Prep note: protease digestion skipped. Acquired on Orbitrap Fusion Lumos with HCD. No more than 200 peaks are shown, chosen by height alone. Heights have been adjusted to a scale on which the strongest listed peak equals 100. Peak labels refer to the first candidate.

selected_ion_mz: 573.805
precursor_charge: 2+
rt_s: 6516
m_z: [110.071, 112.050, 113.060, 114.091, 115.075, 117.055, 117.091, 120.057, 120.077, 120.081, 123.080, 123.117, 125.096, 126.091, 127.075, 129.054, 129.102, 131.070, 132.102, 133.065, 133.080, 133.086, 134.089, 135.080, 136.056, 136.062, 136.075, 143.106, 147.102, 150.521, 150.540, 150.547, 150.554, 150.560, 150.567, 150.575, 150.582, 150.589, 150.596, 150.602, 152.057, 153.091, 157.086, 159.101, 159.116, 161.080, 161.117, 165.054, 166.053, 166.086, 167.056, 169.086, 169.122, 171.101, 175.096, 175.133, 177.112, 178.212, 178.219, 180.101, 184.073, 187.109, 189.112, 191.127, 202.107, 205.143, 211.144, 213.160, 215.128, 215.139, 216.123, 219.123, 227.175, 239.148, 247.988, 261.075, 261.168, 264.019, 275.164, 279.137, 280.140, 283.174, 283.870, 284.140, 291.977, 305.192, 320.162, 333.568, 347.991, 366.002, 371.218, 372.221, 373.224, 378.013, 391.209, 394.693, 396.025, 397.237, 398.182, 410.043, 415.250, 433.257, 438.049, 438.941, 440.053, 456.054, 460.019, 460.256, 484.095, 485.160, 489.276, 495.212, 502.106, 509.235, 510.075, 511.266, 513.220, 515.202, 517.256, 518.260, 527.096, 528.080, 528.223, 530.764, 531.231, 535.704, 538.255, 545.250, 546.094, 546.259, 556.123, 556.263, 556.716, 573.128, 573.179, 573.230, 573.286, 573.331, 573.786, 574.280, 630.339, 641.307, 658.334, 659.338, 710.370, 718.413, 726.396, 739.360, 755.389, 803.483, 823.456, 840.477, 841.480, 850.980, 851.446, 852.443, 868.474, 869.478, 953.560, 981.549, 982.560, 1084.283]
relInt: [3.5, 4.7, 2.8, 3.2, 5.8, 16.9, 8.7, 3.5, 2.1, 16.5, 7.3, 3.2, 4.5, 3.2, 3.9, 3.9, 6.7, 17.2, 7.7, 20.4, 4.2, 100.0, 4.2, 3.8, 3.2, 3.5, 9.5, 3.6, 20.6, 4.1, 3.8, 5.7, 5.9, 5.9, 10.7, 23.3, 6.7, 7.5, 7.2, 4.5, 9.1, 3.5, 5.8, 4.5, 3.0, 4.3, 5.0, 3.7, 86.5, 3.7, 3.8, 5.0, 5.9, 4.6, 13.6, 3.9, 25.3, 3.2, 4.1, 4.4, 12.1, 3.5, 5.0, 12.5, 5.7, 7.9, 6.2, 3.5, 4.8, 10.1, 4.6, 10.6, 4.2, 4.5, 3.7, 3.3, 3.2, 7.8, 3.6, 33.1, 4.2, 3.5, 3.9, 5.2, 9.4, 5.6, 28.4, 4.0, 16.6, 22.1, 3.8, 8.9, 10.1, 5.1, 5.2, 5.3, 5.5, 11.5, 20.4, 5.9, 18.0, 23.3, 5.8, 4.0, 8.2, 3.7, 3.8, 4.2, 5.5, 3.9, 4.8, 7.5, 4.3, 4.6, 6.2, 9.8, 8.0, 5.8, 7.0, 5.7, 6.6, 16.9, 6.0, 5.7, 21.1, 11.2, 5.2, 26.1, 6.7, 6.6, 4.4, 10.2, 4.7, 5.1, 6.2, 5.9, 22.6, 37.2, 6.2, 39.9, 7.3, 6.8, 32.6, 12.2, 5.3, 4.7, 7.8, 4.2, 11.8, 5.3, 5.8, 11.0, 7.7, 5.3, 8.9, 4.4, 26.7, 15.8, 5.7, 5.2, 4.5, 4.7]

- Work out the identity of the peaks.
  immonium F	120.08
y1	166.05
y1 M+1	167.06
b2	211.14
y2-CH4SO	215.14
y2	279.14
y2 M+1	280.14
int. PWN	398.18
y4	489.28
b4	511.27
int. PWNF	545.25
a5	630.34
b5-NH3	641.31
b5	658.33
b5 M+1	659.34
b6	755.39
a7	840.48
a7 M+1	841.48
b7-NH3	851.45
b7-NH3 M+1	852.44
b7	868.47
b7 M+1	869.48
a8	953.56
b8	981.55
b8 M+1	982.56

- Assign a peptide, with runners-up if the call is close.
  IPWNFPLLM(+15.99) - 99%

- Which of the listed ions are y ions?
  y1, y2 and y4.

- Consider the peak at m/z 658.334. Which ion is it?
  The ion b5 gives the peak at m/z 658.334; it corresponds to the first 5 residues (IPWNF), charge 1+.

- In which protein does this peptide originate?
  Retinal dehydrogenase 2 (ALDH1A2, O94788), residues 184 to 192 (other genes whose proteins hold it: 1).